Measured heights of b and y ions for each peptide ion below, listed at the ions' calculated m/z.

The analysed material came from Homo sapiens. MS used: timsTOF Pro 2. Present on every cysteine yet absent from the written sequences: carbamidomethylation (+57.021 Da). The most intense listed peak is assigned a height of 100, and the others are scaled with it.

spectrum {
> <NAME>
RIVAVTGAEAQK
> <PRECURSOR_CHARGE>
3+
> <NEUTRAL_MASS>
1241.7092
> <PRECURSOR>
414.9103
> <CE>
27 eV
mass/charge|rel_int|Ion
539.366|100.0|b5
440.298|74.1|b4
475.251|74.1|y4
546.288|72.4|y5
704.357|64.6|y7
346.208|62.9|y3
697.436|58.6|b7
369.261|52.6|b3
270.187|50.9|b5++
803.426|48.3|y8
768.473|34.5|b8
603.310|31.0|y6
}

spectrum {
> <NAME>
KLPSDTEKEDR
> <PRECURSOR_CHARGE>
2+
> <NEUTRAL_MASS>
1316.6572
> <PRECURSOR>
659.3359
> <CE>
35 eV
mass/charge|rel_int|Ion
419.188|100.0|y3
979.433|93.8|y8
1076.485|92.5|y9
1028.526|91.3|b9
892.401|66.3|y7
676.326|60.0|y5
547.283|58.7|y4
899.483|51.3|b8
777.374|47.5|y6
1189.570|26.2|y10
541.298|25.0|b5
}

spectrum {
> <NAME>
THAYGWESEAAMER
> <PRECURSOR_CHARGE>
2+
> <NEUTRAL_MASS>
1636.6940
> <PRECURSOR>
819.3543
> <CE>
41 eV
mass/charge|rel_int|Ion
845.358|100.0|b7
932.390|90.9|b8
1399.595|80.7|y12
922.393|65.9|y8
1328.558|59.1|y11
1165.494|50.0|y10
1108.473|46.6|y9
239.114|37.5|b2
435.202|28.4|y3
793.351|25.0|y7
}

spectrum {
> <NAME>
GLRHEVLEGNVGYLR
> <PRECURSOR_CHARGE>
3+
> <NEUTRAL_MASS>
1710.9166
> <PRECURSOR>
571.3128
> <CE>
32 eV
mass/charge|rel_int|Ion
593.315|100.0|b5
403.238|95.8|b7++
346.696|90.5|b6++
778.421|82.1|y7
692.384|79.0|b6
607.356|70.5|y5
721.399|60.5|y6
464.273|55.3|b4
297.161|51.1|b5++
508.288|46.3|y4
602.825|46.3|b11++
467.759|44.2|b8++
991.532|42.1|b9
553.291|41.1|b10++
451.266|40.0|y3
510.777|40.0|y9++
1248.658|40.0|y11
805.468|37.9|b7
327.214|37.4|b3
631.336|31.1|b12++
1105.575|31.1|b10
1119.616|30.5|y10
1020.547|28.4|y9
934.510|27.9|b8
496.270|24.2|b9++
907.463|20.5|y8
693.362|14.2|y12++
}

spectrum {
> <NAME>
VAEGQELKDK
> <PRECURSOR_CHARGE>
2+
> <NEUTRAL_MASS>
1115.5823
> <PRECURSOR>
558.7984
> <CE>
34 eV
mass/charge|rel_int|Ion
390.235|100.0|y3
946.484|90.4|y8
760.420|74.7|y6
970.484|73.5|b9
632.361|68.7|y5
503.319|65.0|y4
817.441|51.8|y7
1017.521|42.2|y9
}

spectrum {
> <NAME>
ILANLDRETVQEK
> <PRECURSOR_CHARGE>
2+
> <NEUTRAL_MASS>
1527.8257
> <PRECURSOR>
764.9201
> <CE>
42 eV
mass/charge|rel_int|Ion
404.214|100.0|y3
1125.626|82.1|b10
733.373|79.0|y6
925.510|79.0|b8
604.330|75.8|y5
412.255|69.5|b4
276.155|64.2|y2
1004.501|57.9|y8
889.474|56.8|y7
1026.558|56.8|b9
1253.685|54.7|b11
503.282|48.4|y4
796.468|46.3|b7
1231.628|45.3|y10
525.340|44.2|b5
1117.585|40.0|y9
1382.727|29.5|b12
1302.665|23.2|y11
}

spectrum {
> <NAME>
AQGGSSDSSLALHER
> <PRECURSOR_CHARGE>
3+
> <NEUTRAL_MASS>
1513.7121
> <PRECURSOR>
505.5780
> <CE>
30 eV
mass/charge|rel_int|Ion
825.458|100.0|y7
554.305|92.6|y4
413.233|46.5|y7++
738.426|44.2|y6
629.805|43.9|y12++
441.220|42.7|y3
514.262|40.9|y9++
912.490|40.9|y8
625.342|39.8|y5
277.656|34.9|y4++
488.210|33.8|b6
601.294|33.1|y11++
557.778|31.2|y10++
1114.549|30.5|y10
304.162|30.1|y2
777.301|29.0|b9
603.237|28.6|b7
313.174|26.8|y5++
658.315|26.8|y13++
314.146|23.8|b4
690.269|22.3|b8
1074.506|20.4|b12
257.124|20.1|b3
1027.517|15.2|y9
}

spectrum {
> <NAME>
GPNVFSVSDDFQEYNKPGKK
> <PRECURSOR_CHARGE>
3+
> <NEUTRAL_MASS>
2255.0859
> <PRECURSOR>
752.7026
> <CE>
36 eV
mass/charge|rel_int|Ion
619.830|100.0|y10++
871.423|80.0|y15++
269.124|78.4|b3
944.957|64.0|y16++
963.526|60.8|y8
429.282|56.0|y4
834.483|51.2|y7
734.857|40.0|y12++
671.420|27.2|y6
}

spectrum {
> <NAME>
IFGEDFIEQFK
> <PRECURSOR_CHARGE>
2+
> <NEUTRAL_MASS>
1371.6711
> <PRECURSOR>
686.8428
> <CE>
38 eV
mass/charge|rel_int|Ion
1112.526|100.0|y9
926.462|80.0|y7
551.282|73.9|y4
664.366|72.7|y5
1259.594|54.3|y10
447.224|40.8|b4
261.160|38.4|b2
318.181|36.3|b3
422.240|35.9|y3
709.319|33.9|b6
294.181|33.1|y2
811.435|27.8|y6
562.251|22.9|b5
951.446|21.6|b8
1055.504|13.1|y8
1226.573|11.0|b10
}

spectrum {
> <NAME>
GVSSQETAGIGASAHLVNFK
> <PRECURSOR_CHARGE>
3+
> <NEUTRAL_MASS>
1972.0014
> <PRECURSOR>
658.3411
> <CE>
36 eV
mass/charge|rel_int|Ion
693.380|100.0|y14++
522.285|83.0|y10++
507.293|63.6|y4
578.827|57.0|y11++
642.857|55.2|y13++
757.436|53.3|y6
828.473|53.3|y7
865.447|48.5|y17++
379.221|46.1|y6++
458.256|46.1|y8++
331.161|41.8|b4
1213.669|41.2|y12
607.338|40.0|y12++
908.963|39.4|y18++
414.740|38.2|y7++
821.931|33.3|y16++
294.181|31.5|y2
757.902|30.3|y15++
783.400|30.3|b17++
915.505|30.3|y8
1043.563|29.7|y10
408.224|28.5|y3
986.542|23.6|y9
1385.754|20.6|y14
1514.796|18.8|y15
1284.706|13.9|y13
620.377|12.7|y5
1156.647|11.5|y11
}

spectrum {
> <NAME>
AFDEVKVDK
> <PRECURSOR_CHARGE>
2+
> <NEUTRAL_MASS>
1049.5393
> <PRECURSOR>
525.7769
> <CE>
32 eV
mass/charge|rel_int|Ion
361.208|100.0|y3
832.441|71.1|y7
789.414|60.6|b7
562.251|56.7|b5
588.372|51.0|y5
904.441|51.0|b8
690.346|45.2|b6
489.303|44.2|y4
979.509|44.2|y8
463.182|34.6|b4
717.414|27.9|y6
}

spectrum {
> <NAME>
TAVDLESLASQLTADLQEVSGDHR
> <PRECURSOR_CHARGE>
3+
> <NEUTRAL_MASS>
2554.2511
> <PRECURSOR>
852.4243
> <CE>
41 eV
mass/charge|rel_int|Ion
1028.501|100.0|y19++
720.857|94.8|y13++
1226.576|78.4|y11
863.921|61.9|y16++
1040.512|53.6|y9
716.346|52.6|b7
1155.539|49.5|y10
927.428|26.8|y8
1142.556|23.7|y21++
}